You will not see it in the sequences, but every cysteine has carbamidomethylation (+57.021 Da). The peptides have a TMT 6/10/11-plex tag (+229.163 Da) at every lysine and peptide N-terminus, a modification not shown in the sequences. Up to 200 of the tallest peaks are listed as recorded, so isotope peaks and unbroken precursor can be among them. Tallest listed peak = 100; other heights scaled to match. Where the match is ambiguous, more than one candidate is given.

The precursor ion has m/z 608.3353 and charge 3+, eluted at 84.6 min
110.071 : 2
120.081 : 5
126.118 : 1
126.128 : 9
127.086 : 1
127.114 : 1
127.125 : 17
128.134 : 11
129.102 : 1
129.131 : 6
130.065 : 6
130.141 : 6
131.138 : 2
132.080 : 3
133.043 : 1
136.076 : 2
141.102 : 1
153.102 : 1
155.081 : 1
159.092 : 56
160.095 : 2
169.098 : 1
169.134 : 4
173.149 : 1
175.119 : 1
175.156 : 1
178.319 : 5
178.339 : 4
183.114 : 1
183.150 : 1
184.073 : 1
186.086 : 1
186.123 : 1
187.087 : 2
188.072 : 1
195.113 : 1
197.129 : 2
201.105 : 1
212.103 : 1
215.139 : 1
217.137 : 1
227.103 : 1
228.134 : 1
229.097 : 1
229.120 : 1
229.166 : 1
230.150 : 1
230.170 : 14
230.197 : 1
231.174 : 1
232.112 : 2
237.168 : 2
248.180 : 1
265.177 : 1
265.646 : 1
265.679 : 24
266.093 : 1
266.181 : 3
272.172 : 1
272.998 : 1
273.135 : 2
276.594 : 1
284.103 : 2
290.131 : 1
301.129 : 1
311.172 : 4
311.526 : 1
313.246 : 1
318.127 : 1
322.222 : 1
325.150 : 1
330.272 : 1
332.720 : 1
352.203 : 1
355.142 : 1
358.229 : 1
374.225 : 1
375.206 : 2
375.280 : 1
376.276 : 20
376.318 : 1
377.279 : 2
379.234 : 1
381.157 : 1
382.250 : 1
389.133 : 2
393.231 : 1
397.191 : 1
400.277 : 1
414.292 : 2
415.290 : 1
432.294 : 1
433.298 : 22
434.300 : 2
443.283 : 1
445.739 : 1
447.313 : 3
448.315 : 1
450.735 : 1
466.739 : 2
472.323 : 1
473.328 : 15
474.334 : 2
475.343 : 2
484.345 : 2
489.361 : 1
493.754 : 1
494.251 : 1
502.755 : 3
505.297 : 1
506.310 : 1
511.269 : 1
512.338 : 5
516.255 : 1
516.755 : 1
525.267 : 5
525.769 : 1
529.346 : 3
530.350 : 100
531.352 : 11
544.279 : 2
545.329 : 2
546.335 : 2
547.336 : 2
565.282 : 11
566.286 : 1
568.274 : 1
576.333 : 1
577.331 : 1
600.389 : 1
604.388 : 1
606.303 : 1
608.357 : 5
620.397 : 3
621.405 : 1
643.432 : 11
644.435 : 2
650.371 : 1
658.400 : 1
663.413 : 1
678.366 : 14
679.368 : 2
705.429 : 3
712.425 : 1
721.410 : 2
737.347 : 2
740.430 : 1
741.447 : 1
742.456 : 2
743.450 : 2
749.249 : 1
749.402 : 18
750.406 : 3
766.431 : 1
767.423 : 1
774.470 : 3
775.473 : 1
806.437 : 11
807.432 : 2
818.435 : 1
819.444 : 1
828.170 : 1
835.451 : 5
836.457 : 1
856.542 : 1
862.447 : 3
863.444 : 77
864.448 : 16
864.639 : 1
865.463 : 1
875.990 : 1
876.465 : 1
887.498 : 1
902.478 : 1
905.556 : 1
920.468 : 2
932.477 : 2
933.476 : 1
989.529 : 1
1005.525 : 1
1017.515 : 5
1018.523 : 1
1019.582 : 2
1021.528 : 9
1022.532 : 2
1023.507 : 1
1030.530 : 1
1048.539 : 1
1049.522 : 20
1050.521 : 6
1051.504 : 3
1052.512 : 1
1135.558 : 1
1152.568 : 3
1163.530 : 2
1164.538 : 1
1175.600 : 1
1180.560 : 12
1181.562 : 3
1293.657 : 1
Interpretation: YGDLANWMIPGK
ID confidence: 99%
Mods: only the fixed ones; Error: -0.7 ppm; Share of listed intensity explained: 72%; Bonds covered: 10 of 11; Precursor neutral mass: 1821.984 Da
Assigned peaks: y1 +K 376.276 | y2 +G 433.298 | y3 +P 530.350 | y3^2 265.679 | y4 +I 643.432 | y4^2 322.222 | y5 +M 774.470 | b1 +Y 393.231 | b3 +GD 565.282 | b4 +L 678.366 | b5 +A 749.402 | b6 +N 863.444 | b7 +W 1049.522 | b8 +M 1180.560 | b9 +I 1293.657 | y2-H2O 415.290 | y3-H2O 512.338 | y5-NH3^2 379.234 | b8-NH3 1163.530 | a4 650.371 | a5 721.410 | a6 835.451 | a7 1021.528 | a8 1152.568 | internal PG-CO 127.086 | internal PG 155.081 | internal AN 186.086 | internal DL 229.120 | internal NW-CO 273.135 | internal WM-CO 290.131 | internal NW 301.129 | internal WM 318.127 | immonium Y 136.076 | immonium W 159.092 | intact tag 230.170 | tag reporter 126.118 | tag reporter 126.128 | tag reporter 127.125 | tag reporter 128.134 | tag reporter 129.131 | tag reporter 130.141 | tag reporter 131.138 | immonium W iso1 160.095 | intact tag iso1 231.174 | y3^2 iso1 266.181 | y1 iso1 377.279 | y2 iso1 434.300 | y3 iso1 531.352 | b3 iso1 566.286 | y4 iso1 644.435 | b4 iso1 679.368 | b5 iso1 750.406 | y5 iso1 775.473 | a6 iso1 836.457 | b6 iso1 864.448 | a7 iso1 1022.532 | b7 iso1 1050.521 | b8-NH3 iso1 1164.538 | b8 iso1 1181.562

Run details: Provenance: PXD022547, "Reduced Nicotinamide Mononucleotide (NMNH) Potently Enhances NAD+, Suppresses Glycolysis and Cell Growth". Organism of origin: Homo sapiens. The sample: material: cultured cells. Digestion was done with trypsin. Fragmentation was carried out by HCD, with Orbitrap Fusion Lumos as the instrument.